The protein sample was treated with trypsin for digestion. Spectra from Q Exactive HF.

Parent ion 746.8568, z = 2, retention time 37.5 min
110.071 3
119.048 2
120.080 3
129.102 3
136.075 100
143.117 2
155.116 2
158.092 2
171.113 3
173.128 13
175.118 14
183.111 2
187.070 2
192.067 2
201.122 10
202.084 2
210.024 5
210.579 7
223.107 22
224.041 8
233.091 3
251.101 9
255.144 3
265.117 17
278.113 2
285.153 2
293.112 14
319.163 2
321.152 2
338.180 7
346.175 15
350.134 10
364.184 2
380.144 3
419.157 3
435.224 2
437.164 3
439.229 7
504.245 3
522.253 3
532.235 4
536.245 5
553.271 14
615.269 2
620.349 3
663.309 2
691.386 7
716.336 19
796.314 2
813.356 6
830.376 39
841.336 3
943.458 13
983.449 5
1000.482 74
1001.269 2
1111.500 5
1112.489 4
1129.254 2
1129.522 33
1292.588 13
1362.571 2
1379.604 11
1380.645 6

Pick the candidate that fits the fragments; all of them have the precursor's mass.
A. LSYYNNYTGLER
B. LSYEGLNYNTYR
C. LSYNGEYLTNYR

Answer: B (LSYEGLNYNTYR). In terms of matched b and y ions, the counts are 6 for A, 13 for B and 8 for C.

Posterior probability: 0.99
Fragment matches: y1 at 175.118; y2 at 338.180; y3 at 439.229; y4 at 553.271; y5 at 716.336; y6 at 830.376; y7 at 943.458; y8 at 1000.482; y9 at 1129.522; y10 at 1292.588; y11 at 1379.604; b2 at 201.122; b3 at 364.184; y1-17 at 158.092; y2-17 at 321.152; y4-17 at 536.245; y6-17 at 813.356; y8-17 at 983.449; y9-18 at 1111.500; y9-17 at 1112.489; b2-18 at 183.111; b3-18 at 346.175; b5-18 at 532.235; a2 at 173.128; int GL-28 at 143.117; int GL at 171.113; int EG at 187.070; int SY-28 at 223.107; int SY-18 at 233.091; int SY at 251.101; int TY at 265.117; int NY at 278.113; int GLN at 285.153; int YE at 293.112; int YEG at 350.134; int SYE at 380.144; int SYEG at 437.164; imm Y at 136.075